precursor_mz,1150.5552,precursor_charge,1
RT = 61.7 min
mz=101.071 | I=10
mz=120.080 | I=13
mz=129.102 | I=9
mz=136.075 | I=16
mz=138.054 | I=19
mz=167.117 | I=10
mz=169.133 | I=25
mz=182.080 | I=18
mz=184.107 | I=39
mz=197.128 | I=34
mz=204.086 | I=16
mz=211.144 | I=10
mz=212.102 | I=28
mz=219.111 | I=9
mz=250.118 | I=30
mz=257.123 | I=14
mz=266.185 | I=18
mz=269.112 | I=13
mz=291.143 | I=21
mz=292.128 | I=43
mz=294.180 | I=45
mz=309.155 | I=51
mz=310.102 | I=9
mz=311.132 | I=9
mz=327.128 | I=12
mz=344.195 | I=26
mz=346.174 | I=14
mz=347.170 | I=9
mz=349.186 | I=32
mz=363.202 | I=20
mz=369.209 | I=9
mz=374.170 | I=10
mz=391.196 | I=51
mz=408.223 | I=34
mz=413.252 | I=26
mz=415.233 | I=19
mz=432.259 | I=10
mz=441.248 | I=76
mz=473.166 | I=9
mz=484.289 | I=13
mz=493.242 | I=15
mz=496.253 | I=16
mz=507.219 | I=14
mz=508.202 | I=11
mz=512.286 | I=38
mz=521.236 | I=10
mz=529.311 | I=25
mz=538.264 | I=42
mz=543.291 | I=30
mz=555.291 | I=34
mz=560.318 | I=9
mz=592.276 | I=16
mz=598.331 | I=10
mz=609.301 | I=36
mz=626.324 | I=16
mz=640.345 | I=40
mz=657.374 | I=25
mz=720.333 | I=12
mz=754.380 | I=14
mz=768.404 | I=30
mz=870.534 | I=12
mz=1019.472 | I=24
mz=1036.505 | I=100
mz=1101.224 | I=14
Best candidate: NPPVFAQQSY, probability 0.99
Calculated mass: 1149.5455 Da; Error: +2.1 ppm; Share of listed intensity explained: 54%; Backbone bonds with an ion: 9 of 9; Precursor neutral mass: 1149.548 Da
Identified fragments: 182.080 is y1, 269.112 is y2, 1036.505 is y9, 212.102 is b2, 309.155 is b3, 408.223 is b4, 555.291 is b5, 626.324 is b6, 754.380 is b7, 507.219 is y4-H2O, 1019.472 is y9-NH3, 538.264 is b5-NH3, 609.301 is b6-NH3, 184.107 is a2, 598.331 is a6, 294.180 is int(PPV), 344.195 is int(PVF), 347.170 is int(FAQ), 415.233 is int(PVFA), 441.248 is int(PPVF), 512.286 is int(PPVFA), 543.291 is int(PVFAQ), 640.345 is int(PPVFAQ), 101.071 is imm. Q, 120.080 is imm. F, 136.075 is imm. Y

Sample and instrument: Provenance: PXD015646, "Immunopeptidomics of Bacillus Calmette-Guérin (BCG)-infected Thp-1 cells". Protease digestion: not performed. Note that the instrument was Orbitrap Fusion Lumos.